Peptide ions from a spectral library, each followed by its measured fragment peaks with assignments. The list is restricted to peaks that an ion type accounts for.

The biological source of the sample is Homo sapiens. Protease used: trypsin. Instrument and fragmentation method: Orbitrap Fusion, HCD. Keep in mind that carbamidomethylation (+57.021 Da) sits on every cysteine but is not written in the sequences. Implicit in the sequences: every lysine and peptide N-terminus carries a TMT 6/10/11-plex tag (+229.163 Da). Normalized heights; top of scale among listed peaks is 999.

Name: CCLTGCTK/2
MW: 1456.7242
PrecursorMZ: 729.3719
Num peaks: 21
230.1702 999 cleaved tag
362.2054 197 a1
376.2752 290 y1
390.2007 412 b1
477.3230 173 y2
522.2349 133 a2
550.2314 334 b2
635.3218 193 a3
637.3553 118 y3
663.3159 353 b3
694.3765 574 y4
720.3652 229 prec-18^2+
736.3679 78 a4
764.3649 326 b4
795.4240 619 y5
821.3861 153 b5
908.5079 254 y6
953.4223 114 a6
981.4160 208 b6
1068.5389 477 y7
1082.4651 169 b7
Conf.: 99%

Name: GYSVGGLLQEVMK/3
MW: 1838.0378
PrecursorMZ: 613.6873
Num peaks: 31
101.0706 39 Imm-Q
230.1126 17 int QE-28
230.1702 99 cleaved tag
240.0967 32 int QE-18
242.1496 101 int LQ
258.1081 93 int QE
357.1777 20 int QEV
371.1918 32 int LQE
376.2755 358 y1
423.2403 67 y5-18^2+
432.2453 60 y5^2+
450.2537 40 b2
488.7861 22 y6^2+
507.3160 659 y2
537.2888 62 b3
606.3859 364 y3
608.3568 36 a4
636.3551 85 b4
693.3751 74 b5
717.4225 18 y4-18
722.4030 25 a6
735.4280 312 y4
750.3984 624 b6
835.4890 165 a7
845.4777 26 b7-18
846.4608 114 y5-17
863.4832 999 b7
948.5751 26 a8
976.5674 286 b8
1104.6238 37 b9
1233.6621 42 b10
Conf.: 99%